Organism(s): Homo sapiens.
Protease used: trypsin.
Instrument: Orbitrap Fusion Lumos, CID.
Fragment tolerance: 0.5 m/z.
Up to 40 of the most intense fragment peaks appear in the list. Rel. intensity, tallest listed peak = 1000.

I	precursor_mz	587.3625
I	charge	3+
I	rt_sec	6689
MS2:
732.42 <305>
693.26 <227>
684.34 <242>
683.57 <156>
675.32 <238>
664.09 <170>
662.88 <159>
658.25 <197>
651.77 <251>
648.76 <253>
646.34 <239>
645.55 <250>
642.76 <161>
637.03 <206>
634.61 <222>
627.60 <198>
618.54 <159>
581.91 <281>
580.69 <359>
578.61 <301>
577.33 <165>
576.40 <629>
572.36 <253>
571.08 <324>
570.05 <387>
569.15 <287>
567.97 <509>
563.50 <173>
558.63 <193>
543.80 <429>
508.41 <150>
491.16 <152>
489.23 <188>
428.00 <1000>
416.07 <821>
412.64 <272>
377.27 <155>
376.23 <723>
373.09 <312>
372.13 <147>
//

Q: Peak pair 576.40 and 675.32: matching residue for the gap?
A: The match is valine (V): gap 98.92, residue mass 99.07.

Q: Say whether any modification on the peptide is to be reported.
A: Modified: yes (a TMT 6/10/11-plex tag on K2 and a TMT 6/10/11-plex tag on K11).

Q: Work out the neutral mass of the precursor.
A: 1759.066 Da, the result of (m/z minus 1.00728) times 3.

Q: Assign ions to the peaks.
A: y(1) = 376.23, y(2) = 489.23, y(3) = 576.40, y(4) = 675.32, y(8)^2 = 580.69, b(7)^2 = 543.80, y(1)+i = 377.27, y(3)+i = 577.33

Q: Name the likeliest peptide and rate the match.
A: EK(tmt)LEGWLVSIK(tmt)
Assignment confidence: 95%

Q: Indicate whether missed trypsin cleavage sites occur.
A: 1 missed, following K2.